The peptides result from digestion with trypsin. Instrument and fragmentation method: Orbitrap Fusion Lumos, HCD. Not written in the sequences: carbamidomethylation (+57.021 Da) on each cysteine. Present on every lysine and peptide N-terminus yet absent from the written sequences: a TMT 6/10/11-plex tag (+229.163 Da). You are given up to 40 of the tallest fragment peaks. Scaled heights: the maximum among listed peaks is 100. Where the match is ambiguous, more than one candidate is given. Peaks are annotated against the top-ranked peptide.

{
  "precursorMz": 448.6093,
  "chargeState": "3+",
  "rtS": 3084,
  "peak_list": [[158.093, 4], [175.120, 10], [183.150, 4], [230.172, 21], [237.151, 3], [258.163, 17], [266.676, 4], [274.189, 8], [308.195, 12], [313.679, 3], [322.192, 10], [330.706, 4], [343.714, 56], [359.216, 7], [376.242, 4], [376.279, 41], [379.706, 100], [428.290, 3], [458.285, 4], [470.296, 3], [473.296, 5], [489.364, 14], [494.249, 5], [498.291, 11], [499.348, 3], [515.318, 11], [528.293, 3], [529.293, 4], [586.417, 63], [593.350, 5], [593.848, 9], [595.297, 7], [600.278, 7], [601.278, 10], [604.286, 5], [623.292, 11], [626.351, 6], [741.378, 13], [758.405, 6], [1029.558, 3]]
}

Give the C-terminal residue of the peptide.
Lysine (K)

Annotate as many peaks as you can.
y1 = 376.279, y2 = 489.364, y3 = 586.417, b1 = 359.216, b2 = 515.318, b2++ = 258.163, b3++ = 322.192, b4 = 758.405, b4++ = 379.706, b2-NH3 = 498.291, b3-NH3 = 626.351, b3-NH3++ = 313.679, b4-NH3 = 741.378, whole tag = 230.172

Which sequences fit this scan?
ERQDPIK (confidence 99%)